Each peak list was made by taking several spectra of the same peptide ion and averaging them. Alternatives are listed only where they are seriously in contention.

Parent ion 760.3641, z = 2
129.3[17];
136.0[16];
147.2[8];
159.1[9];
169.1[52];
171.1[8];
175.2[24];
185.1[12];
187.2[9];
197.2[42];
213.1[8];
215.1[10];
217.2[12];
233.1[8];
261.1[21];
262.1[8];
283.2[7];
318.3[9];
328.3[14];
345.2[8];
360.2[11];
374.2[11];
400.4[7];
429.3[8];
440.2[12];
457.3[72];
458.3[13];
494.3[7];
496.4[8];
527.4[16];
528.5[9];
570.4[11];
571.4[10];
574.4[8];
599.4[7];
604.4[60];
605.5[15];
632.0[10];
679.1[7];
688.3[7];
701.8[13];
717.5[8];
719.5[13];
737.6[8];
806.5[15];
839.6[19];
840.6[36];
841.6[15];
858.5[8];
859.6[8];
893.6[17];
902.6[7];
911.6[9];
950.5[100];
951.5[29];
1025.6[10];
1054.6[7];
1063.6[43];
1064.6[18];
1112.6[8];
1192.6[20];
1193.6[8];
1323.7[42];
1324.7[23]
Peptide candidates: {"PVMEIGSSDFPNAR": 0.99}
Elemental formula: C65H102N18O22S; Backbone bonds with an ion: 10 of 13
Ions assigned:
129.3[17] [unknown];
136.0[16] [unknown];
147.2[8] [unknown];
159.1[9] [unknown];
169.1[52] [a2];
171.1[8] [unknown];
175.2[24] [y1];
185.1[12] [unknown];
187.2[9] [unknown];
197.2[42] [b2];
213.1[8] [unknown];
215.1[10] [unknown];
217.2[12] [unknown];
233.1[8] [unknown];
261.1[21] [unknown];
262.1[8] [unknown];
283.2[7] [unknown];
318.3[9] [unknown];
328.3[14] [b3];
345.2[8] [unknown];
360.2[11] [y3];
374.2[11] [unknown];
400.4[7] [unknown];
429.3[8] [a4];
440.2[12] [y4-NH3 or b4-NH3];
457.3[72] [y4 or b4];
458.3[13] [unknown];
494.3[7] [unknown];
496.4[8] [unknown];
527.4[16] [unknown];
528.5[9] [unknown];
570.4[11] [b5];
571.4[10] [unknown];
574.4[8] [unknown];
599.4[7] [a6];
604.4[60] [y5];
605.5[15] [y5 isotope];
632.0[10] [unknown];
679.1[7] [unknown];
688.3[7] [unknown];
701.8[13] [unknown];
717.5[8] [unknown];
719.5[13] [y6];
737.6[8] [unknown];
806.5[15] [y7];
839.6[19] [unknown];
840.6[36] [unknown];
841.6[15] [unknown];
858.5[8] [unknown];
859.6[8] [unknown];
893.6[17] [y8];
902.6[7] [unknown];
911.6[9] [unknown];
950.5[100] [y9];
951.5[29] [y9 isotope];
1025.6[10] [unknown];
1054.6[7] [unknown];
1063.6[43] [y10];
1064.6[18] [y10 isotope];
1112.6[8] [unknown];
1192.6[20] [y11];
1193.6[8] [y11 isotope];
1323.7[42] [y12];
1324.7[23] [y12 isotope]

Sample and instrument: Taxon: Zea mays. Peptides were fragmented with HCD. The fragment scans are low resolution (about ±0.5 m/z).